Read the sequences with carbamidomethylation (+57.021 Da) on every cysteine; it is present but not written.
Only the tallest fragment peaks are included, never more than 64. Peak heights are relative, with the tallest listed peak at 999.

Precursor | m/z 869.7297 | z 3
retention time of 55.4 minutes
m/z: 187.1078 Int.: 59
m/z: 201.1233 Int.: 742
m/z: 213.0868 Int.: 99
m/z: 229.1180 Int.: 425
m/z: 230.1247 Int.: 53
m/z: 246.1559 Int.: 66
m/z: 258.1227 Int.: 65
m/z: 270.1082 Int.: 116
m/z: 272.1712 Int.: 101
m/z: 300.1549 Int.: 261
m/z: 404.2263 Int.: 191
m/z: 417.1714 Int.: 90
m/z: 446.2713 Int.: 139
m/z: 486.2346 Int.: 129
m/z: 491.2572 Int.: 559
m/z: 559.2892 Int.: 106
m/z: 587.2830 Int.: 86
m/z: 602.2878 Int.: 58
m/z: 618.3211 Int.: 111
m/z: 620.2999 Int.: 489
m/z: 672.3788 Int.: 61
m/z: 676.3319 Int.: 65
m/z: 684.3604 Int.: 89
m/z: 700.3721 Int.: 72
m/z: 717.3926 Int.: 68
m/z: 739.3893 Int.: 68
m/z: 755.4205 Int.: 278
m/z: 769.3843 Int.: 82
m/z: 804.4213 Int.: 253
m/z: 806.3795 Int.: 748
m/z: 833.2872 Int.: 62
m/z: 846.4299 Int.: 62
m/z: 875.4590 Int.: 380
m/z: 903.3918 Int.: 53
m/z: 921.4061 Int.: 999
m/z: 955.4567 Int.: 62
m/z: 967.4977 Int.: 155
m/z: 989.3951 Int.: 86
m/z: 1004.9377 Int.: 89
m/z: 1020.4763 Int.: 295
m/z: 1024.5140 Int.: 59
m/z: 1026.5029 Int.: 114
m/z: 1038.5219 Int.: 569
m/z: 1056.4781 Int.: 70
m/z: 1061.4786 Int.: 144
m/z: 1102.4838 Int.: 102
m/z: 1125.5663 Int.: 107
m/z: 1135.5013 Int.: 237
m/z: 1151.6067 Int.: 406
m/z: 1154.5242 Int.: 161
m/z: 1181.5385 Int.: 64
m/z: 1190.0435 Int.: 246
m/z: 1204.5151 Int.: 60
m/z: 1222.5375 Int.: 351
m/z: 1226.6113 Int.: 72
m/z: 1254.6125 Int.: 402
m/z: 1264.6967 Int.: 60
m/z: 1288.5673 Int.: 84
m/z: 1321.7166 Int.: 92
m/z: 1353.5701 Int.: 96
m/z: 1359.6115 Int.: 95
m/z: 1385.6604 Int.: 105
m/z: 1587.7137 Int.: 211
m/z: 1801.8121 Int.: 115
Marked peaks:
- 246.1559: y2
- 404.2263: y4
- 491.2572: y5
- 620.2999: y6
- 806.3795: y7
- 921.4061: y8
- 1020.4763: y9
- 1135.5013: y10
- 1222.5375: y11
- 1353.5701: y12
- 1004.9377: y18^2
- 1061.4786: y19^2
- 1154.5242: y20^2
- 1190.0435: y21^2
- 229.1180: b2
- 300.1549: b3
- 486.2346: b4
- 755.4205: b6
- 967.4977: b8
- 1024.5140: b9
- 1125.5663: b10
- 1254.6125: b11
- 1385.6604: b12
- 1587.7137: b14
- 1801.8121: b16
- 1102.4838: b19^2
- 602.2878: y6-18
- 903.3918: y8-18
- 1204.5151: y11-18
- 201.1233: a2
- 1226.6113: a11
- 213.0868: internal PD
- 258.1227: internal AW
- 270.1082: internal PDG
Possible sequences:
1. DIAWLRPDGTEMSDVDWESGTAR, firm, 99%
PTMs: none
Monoisotopic mass: 2606.1707 Da
Precursor mass error: -1.3 ppm
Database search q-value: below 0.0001
Measured neutral mass: 2606.167 Da

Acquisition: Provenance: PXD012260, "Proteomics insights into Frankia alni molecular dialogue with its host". The biological material was derived from Frankia alni ACN14a. Conditions of this sample: strain: ACN14a. Proteins were cut into peptides with trypsin. Instrument used: Q Exactive.